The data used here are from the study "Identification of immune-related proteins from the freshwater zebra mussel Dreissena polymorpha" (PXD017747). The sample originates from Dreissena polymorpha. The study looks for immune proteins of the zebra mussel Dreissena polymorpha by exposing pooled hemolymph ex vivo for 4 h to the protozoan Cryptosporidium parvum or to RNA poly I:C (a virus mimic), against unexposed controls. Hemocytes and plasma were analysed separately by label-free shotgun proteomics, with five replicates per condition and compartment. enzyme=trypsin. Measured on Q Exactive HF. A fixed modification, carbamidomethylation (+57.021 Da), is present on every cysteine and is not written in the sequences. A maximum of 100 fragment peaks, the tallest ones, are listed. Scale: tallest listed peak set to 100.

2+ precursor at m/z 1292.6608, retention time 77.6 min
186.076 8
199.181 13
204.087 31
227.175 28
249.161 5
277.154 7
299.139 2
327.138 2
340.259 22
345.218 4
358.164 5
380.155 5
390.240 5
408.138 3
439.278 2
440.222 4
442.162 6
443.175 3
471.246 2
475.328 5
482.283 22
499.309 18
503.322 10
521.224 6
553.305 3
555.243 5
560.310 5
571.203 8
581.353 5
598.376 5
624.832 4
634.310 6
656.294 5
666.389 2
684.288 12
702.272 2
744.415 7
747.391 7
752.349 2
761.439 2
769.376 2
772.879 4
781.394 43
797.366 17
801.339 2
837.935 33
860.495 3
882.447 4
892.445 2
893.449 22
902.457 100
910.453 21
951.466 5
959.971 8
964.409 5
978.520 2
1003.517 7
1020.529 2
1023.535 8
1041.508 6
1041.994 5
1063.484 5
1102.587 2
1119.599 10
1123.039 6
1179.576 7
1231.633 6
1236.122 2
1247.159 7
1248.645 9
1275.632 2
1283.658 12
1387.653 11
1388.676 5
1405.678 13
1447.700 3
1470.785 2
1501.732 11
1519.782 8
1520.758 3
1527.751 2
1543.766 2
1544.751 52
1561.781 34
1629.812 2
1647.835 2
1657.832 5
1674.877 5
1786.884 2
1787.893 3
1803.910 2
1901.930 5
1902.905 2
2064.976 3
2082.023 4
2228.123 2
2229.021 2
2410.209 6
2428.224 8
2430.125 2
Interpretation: LILYYDEIPSEEVCVYVPARR
Probability correct: 0.99
Formula: C118H182N28O35S
Theoretical neutral mass: 2583.3043 Da
Precursor mass error: +1.1 ppm
Intensity explained: 75%
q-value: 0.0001
Source protein: Alpha-macroglobulin receptor-binding domain-containing protein (DPMN_108714, A0A9D4K9B6)
Protein positions: 251-271
Taxon: Dreissena polymorpha
Observed mass: 2583.307 Da
Residues whose order the peaks leave open: P9-E11, P18-R20
Ion assignments: a2 at 199.181 | b2 at 227.175 | int(LY-CO) at 249.161 | int(LY) at 277.154 | b3 at 340.259 | int(DEI) at 358.164 | int(ILY) at 390.240 | int(YDE) at 408.138 | int(LYY) at 440.222 | int(YYD) at 442.162 | int(PSEE) at 443.175 | a4 at 475.328 | y4-NH3 at 482.283 | y4 at 499.309 | b4 at 503.322 | int(YDEI) at 521.224 | int(ILYY) at 553.305 | int(LYYD) at 555.243 | int(YYDE) at 571.203 | y5-NH3 at 581.353 | y5 at 598.376 | y10^2+ at 624.832 | b5 at 666.389 | int(PSEEVC) at 702.272 | y6-NH3 at 744.415 | y6 at 761.439 | y13-NH3^2+ at 772.879 | y13^2+ at 781.394 | y14^2+ at 837.935 | y7 at 860.495 | b7-H2O at 892.445 | y15-H2O^2+ at 893.449 | y15^2+ at 902.457 | b7 at 910.453 | y16-NH3^2+ at 951.466 | y16^2+ at 959.971 | y8-NH3 at 1003.517 | y8 at 1020.529 | b8 at 1023.535 | y17^2+ at 1041.508 | b9-H2O at 1102.587 | y9 at 1119.599 | y18^2+ at 1123.039 | y19^2+ at 1179.576 | y10-NH3 at 1231.633 | y20^2+ at 1236.122 | y10 at 1248.645 | precursor-H2O^2+ at 1283.658 | b12-H2O at 1447.700 | y13-H2O at 1543.766 | y13-NH3 at 1544.751 | y13 at 1561.781 | y14-NH3 at 1657.832 | y14 at 1674.877 | y15-NH3 at 1786.884 | y15-NH3 iso1 at 1787.893 | y15 at 1803.910 | y16-NH3 at 1901.930 | y17-NH3 at 2064.976 | y17 at 2082.023 | b20 at 2410.209